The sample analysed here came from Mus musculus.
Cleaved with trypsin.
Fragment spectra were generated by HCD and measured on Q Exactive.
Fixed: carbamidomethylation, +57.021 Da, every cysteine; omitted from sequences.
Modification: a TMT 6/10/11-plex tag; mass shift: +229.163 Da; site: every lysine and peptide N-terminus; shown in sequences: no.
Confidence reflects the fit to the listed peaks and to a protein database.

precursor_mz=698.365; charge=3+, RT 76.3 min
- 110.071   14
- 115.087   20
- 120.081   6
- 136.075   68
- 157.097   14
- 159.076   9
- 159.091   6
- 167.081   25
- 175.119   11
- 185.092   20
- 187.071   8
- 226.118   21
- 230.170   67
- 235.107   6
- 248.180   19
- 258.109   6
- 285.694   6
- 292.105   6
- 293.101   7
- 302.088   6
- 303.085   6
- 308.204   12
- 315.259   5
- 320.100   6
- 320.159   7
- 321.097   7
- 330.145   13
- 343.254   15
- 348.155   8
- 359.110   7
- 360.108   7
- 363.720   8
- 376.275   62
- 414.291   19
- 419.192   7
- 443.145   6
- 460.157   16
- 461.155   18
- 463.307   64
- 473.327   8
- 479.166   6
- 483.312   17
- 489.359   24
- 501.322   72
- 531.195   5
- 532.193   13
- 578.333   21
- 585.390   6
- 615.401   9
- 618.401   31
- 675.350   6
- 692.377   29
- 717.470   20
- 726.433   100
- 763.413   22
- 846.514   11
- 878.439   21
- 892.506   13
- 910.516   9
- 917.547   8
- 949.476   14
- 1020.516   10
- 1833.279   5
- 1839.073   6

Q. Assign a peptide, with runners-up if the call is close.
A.
1. LASPQPSYAADANDSK (99%)

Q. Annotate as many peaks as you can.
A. [(726.433, "b5"), (501.322, "b3"), (136.075, "imm Y"), (230.170, "tag ion"), (463.307, "y2"), (376.275, "y1"), (692.377, "y4"), (167.081, "int(SP-H2O)"), (763.413, "y5"), (578.333, "y3"), (878.439, "y6"), (226.118, "int(PQ)"), (185.092, "int(SP)"), (414.291, "b2"), (483.312, "b3-H2O"), (343.254, "b1"), (949.476, "y7"), (157.097, "int(SP-CO)"), (330.145, "int(PSY-H2O)"), (892.506, "b7-H2O"), (1020.516, "y8"), (910.516, "b7"), (159.076, "int(AS)"), (187.071, "int(AD)"), (348.155, "int(PSY)"), (473.327, "a3"), (419.192, "int(PSYA)"), (235.107, "int(YA)"), (258.109, "int(AAD)"), (675.350, "y4-NH3"), (315.259, "a1")]

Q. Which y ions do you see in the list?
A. y1, y2, y3, y4, y5, y6, y7 and y8.

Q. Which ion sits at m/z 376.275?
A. m/z 376.275 is due to y1, that is, the last residue (K), charge 1+.

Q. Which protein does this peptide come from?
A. Transcription factor Gibbin (Ahdc1, Q6PAL7), residues 591 to 606.